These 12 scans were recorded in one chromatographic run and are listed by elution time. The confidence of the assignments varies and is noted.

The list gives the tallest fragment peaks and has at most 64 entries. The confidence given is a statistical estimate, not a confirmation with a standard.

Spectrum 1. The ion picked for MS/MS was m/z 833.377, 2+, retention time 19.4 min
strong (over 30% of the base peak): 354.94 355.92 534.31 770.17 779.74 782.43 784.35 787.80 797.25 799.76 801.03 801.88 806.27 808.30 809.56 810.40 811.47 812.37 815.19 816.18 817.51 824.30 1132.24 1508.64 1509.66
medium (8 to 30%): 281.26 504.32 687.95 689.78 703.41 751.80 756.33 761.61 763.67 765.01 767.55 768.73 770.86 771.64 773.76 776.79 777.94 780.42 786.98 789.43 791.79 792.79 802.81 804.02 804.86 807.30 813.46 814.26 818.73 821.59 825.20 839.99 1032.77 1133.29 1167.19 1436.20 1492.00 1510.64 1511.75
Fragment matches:
- 355.92: b2-H2O
- 534.31: b3
- 687.95: b5
- 824.30: p-H2O 2+
- 1132.24: y10
- 1133.29: y10 M+1
Peptide candidates:
1. [TMT6plex]-GSC[Carbamidomethyl]PGQGC[Carbamidomethyl]C[Carbamidomethyl]QGLR 0.90
Theoretical neutral mass: 1664.7384 Da
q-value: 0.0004
Source protein: Slit homolog 1 protein (SLIT1, O75093)

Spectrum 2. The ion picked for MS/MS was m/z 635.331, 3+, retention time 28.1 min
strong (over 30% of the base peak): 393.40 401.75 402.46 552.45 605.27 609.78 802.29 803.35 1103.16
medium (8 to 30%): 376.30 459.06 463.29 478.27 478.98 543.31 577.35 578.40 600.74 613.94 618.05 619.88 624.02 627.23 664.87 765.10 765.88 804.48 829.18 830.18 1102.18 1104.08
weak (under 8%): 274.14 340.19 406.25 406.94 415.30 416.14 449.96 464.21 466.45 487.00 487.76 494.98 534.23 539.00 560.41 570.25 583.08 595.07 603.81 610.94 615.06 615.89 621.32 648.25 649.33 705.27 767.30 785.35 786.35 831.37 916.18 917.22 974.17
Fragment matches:
- 340.19: b2-H2O
- 376.30: y1
- 401.75: y6 2+
- 459.06: b8 2+
- 463.29: y2
- 478.27: b9-H2O 2+
- 494.98: y8 2+
- 570.25: b4
- 577.35: y3
- 600.74: b11 2+
- 619.88: b12-H2O 2+
- 648.25: y4
- 705.27: y5
- 765.10: b15 2+ or y14-H2O 2+
- 785.35: y6-NH3
- 786.35: y6-NH3 M+1
- 802.29: y6 or y15 2+
- 829.18: b7
Peptide candidates:
1. [TMT6plex]-AGPDTSASGEPGANSK[TMT6plex] 0.99
Theoretical neutral mass: 1902.9689 Da
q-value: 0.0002
Source protein: Sphingomyelin phosphodiesterase 3 (SMPD3, Q9NY59)

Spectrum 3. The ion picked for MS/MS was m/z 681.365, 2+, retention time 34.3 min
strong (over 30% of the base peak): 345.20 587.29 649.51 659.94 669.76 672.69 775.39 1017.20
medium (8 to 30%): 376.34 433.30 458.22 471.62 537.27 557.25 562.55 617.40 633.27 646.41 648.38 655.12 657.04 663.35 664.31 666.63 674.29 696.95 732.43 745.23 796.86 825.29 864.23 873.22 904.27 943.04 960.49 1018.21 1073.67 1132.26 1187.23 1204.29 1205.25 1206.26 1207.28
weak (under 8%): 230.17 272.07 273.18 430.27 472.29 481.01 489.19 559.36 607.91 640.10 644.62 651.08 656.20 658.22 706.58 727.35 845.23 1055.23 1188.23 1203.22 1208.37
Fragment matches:
- 272.07: y2-NH3
- 345.20: b1
- 430.27: a2
- 458.22: b2
- 489.19: y4
- 559.36: a3
- 587.29: b3
- 617.40: y5
- 672.69: p-H2O 2+
- 674.29: b4
- 727.35: b5-H2O
- 745.23: b5
- 775.39: y7
- 845.23: a6
- 873.22: b6
- 904.27: y8
- 960.49: b7
- 1017.20: y9
- 1018.21: y9 M+1
- 1055.23: b8-H2O
Peptide candidates:
1. [TMT6plex]-DLESAQSLNR 0.99
Theoretical neutral mass: 1360.7149 Da
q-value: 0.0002
Source protein: Protein jagged-1 (JAG1, P78504)

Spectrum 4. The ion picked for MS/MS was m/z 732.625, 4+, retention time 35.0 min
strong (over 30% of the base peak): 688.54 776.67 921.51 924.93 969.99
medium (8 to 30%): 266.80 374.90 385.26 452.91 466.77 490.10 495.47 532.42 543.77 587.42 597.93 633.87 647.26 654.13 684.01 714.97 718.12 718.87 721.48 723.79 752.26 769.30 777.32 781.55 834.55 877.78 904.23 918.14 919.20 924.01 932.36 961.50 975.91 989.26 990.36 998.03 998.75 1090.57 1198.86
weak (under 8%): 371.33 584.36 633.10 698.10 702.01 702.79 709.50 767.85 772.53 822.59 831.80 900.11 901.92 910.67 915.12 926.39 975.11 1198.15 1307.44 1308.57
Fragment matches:
- 266.80: y2 2+
- 374.90: y4 2+
- 385.26: b6 2+
- 466.77: b7 2+
- 495.47: b8 2+
- 532.42: y2
- 543.77: b9 2+
- 584.36: b4-NH3
- 587.42: b10 2+
- 597.93: y8 2+
- 647.26: y16 3+
- 684.01: y10 2+
- 688.54: b12 2+
- 698.10: b5
- 752.26: b6-NH3
- 767.85: y12-H2O 2+
- 769.30: b6
- 777.32: y12 2+
- 781.55: b14 2+
- 831.80: b15 2+
- 834.55: y13 2+
- 877.78: y14 2+
- 901.92: b17-H2O 2+
- 921.51: y15 2+
- 932.36: b7
- 969.99: y16 2+
- 975.91: b18 2+
- 989.26: b8 or y17-H2O 2+
- 998.75: y17 2+
- 1090.57: b20 2+
- 1198.86: b22 2+
Peptide candidates:
1. [TMT6plex]-RTGGPAYGPSSDVSTASETESEK[TMT6plex]R 0.99
Theoretical neutral mass: 2926.4674 Da
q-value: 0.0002
Source protein: RNA-binding protein FXR2 (FXR2, P51116)

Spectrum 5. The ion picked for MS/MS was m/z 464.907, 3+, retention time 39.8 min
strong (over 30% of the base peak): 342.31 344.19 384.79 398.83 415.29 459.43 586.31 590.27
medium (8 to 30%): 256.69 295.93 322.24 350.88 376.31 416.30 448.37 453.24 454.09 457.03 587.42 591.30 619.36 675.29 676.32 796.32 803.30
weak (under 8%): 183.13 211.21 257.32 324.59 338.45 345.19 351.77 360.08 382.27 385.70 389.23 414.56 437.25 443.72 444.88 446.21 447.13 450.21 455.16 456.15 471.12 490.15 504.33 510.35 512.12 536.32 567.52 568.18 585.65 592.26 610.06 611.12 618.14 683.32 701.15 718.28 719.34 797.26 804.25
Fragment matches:
- 256.69: b3 2+
- 295.93: y4 2+
- 322.24: y2
- 344.19: b1
- 350.88: y8 3+ or y5-H2O 2+
- 415.29: b2
- 416.30: b2 M+1
- 453.24: y3
- 536.32: b7 2+
- 590.27: y4
- 591.30: y4 M+1
- 675.29: b4
- 718.28: y5
- 803.30: b5
- 804.25: b5 M+1
Peptide candidates:
1. [TMT6plex]-NAPYQHMFR 0.99
Theoretical neutral mass: 1391.6971 Da
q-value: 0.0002
Source protein: Inositol 1,4,5-trisphosphate-gated calcium channel ITPR3 (ITPR3, Q14573)

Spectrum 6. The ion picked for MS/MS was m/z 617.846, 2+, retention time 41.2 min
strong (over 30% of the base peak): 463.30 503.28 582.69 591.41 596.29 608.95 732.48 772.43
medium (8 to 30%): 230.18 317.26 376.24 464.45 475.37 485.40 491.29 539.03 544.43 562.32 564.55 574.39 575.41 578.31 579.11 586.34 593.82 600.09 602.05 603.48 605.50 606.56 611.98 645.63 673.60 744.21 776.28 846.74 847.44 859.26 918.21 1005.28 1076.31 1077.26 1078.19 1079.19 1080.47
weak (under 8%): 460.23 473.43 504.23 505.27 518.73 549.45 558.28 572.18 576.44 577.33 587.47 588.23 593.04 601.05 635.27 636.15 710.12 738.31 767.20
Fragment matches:
- 317.26: b1
- 376.24: y1
- 463.30: y2
- 464.45: y2 M+1
- 475.37: a2
- 503.28: b2
- 504.23: b2 M+1
- 578.31: y3
- 608.95: p-H2O 2+
- 635.27: y4
- 732.48: y5
- 772.43: b5
Peptide candidates:
1. [TMT6plex]-SWPGDSK[TMT6plex] 0.98
Theoretical neutral mass: 1233.6759 Da
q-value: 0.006
Source protein: NACHT, LRR and PYD domains-containing protein 2 (NLRP2, Q9NX02)

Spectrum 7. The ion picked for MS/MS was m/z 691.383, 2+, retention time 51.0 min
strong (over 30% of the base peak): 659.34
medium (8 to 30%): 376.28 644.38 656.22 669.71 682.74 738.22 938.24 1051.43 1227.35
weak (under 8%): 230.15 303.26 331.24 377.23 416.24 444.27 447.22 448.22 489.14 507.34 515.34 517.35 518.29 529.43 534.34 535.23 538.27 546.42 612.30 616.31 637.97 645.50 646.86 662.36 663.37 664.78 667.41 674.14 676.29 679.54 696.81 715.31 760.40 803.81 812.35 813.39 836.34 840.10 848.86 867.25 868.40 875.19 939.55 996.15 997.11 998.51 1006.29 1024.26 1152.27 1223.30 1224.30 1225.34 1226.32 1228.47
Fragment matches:
- 331.24: b1
- 376.28: y1
- 377.23: y1 M+1
- 416.24: a2
- 444.27: b2
- 507.34: y2
- 515.34: b3
- 616.31: a4
- 644.38: b4
- 645.50: b4 M+1
- 667.41: y3
- 715.31: b5
- 738.22: y4
- 867.25: y5
- 868.40: y5 M+1
- 938.24: y6
- 1006.29: b7
- 1051.43: y7
Peptide candidates:
1. [TMT6plex]-TLAEAC[Carbamidomethyl]MK[TMT6plex] 0.99
Theoretical neutral mass: 1380.7511 Da
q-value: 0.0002
Source protein: Desmocollin-2 (DSC2, Q02487)

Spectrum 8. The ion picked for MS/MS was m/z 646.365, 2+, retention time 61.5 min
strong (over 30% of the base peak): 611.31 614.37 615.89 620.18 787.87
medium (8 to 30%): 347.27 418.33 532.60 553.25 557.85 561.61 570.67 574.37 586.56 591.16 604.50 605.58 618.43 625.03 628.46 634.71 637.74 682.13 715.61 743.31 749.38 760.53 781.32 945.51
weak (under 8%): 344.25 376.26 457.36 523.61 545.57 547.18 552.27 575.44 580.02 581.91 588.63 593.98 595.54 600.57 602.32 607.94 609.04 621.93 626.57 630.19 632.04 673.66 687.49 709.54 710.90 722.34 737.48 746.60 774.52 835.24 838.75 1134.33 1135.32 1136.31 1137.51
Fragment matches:
- 344.25: b1
- 347.27: y3
- 418.33: y7 2+
- 457.36: b2
- 552.27: b3-H2O
- 553.25: b3-NH3
- 722.34: y6
- 945.51: b6
Peptide candidates:
1. [TMT6plex]-NILPYDATR 0.90
Theoretical neutral mass: 1290.7135 Da
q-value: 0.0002

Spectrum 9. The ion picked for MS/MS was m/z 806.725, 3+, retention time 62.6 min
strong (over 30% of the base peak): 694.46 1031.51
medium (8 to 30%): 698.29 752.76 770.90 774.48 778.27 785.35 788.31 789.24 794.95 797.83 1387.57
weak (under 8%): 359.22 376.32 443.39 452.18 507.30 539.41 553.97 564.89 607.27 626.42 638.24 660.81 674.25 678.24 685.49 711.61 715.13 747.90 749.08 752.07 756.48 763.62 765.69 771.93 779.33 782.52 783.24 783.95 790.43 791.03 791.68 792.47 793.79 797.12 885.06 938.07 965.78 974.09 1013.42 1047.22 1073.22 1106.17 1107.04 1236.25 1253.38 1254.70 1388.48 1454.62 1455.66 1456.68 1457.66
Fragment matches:
- 553.97: y12 2+
- 674.25: b4
- 694.46: y15 2+
- 774.48: a5
- 785.35: b5-NH3
- 1013.42: b7-H2O
- 1031.51: b7
- 1387.57: y15
- 1388.48: y15 M+1
Peptide candidates:
1. [TMT6plex]-VSEEQTQPPSPAGAGMSTAMGR 0.60

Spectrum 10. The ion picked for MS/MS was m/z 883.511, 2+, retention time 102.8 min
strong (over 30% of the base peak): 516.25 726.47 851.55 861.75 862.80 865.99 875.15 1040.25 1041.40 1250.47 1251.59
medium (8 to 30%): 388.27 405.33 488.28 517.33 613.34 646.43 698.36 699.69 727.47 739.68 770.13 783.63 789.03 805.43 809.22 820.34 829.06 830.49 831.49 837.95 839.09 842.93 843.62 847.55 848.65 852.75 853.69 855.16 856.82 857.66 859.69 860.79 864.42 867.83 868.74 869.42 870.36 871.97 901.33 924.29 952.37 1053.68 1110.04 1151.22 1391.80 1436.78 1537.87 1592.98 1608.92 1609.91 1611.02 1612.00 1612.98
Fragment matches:
- 388.27: b2
- 488.28: a3
- 516.25: b3
- 517.33: b3 M+1
- 613.34: b4
- 698.36: a5
- 726.47: b5
- 727.47: b5 M+1
- 805.43: b6-H2O
- 1040.25: y9
- 1250.47: y11
Peptide candidates:
1. [TMT6plex]-TGQPLPQSIQQALR 0.90
Theoretical neutral mass: 1765.0049 Da
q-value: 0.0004
Source protein: StAR-related lipid transfer protein 13 (STARD13, Q9Y3M8)

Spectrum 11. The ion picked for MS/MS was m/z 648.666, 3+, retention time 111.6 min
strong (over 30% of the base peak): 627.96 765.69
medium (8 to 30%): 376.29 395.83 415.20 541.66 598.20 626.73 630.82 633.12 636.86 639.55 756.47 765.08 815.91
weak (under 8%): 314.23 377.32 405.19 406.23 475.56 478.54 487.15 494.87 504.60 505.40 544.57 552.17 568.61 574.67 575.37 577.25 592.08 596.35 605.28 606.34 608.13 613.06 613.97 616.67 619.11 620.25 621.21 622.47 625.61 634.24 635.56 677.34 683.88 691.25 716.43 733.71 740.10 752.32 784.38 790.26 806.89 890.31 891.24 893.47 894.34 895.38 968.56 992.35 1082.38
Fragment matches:
- 314.23: b3
- 376.29: y1
- 395.83: y5 2+
- 415.20: b4
- 626.73: b12 2+
- 756.47: y12-H2O 2+
- 765.69: y12 2+
- 815.91: y13 2+
Peptide candidates:
1. [Acetyl]-SALTPPTDMPTPTTDK[TMT6plex] 0.99
Theoretical neutral mass: 1942.9760 Da
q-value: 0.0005
Source protein: Protein RUFY3 (RUFY3, Q7L099)

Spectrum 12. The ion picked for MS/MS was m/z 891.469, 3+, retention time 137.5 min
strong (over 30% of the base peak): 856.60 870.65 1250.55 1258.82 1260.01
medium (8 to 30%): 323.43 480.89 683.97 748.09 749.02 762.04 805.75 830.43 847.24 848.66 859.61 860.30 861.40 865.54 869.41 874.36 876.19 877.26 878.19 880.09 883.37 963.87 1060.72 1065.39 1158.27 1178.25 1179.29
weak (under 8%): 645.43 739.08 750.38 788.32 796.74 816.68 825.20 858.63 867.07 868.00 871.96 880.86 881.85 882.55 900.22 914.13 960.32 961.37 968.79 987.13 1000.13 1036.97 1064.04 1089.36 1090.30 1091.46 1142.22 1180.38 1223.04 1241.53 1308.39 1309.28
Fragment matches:
- 480.89: y6 2+
- 748.09: b5 or y10 2+
- 805.75: y11 2+
- 847.24: y5 or b6
- 856.60: b13 2+
- 960.32: y6
- 961.37: y6 M+1
- 1065.39: y16 2+
- 1089.36: y7
- 1178.25: b9
- 1179.29: b9 M+1
Peptide candidates:
1. [TMT6plex]-EGQGFVSEDEYLEISDIK[TMT6plex]R 0.90
Theoretical neutral mass: 2671.3747 Da
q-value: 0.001
Source protein: Opioid-binding protein/cell adhesion molecule (OPCML, Q14982)

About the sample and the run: Species of origin: Homo sapiens. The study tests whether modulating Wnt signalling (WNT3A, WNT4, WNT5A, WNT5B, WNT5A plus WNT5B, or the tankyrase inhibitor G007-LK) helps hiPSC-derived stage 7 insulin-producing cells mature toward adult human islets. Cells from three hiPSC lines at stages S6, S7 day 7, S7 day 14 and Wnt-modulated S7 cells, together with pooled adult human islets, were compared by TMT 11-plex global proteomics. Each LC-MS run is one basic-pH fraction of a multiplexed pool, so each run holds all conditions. Experimental condition: run type: fraction series; material: hiPSC-derived pancreatic endocrine cells and adult pancreatic islets (mixed in TMT pool); extract: basic pH reversed-phase peptide fraction. Proteins were proteolysed with trypsin. Acquisition: CID on Orbitrap Fusion. Fragments were measured at unit resolution, so match them within 0.5 m/z.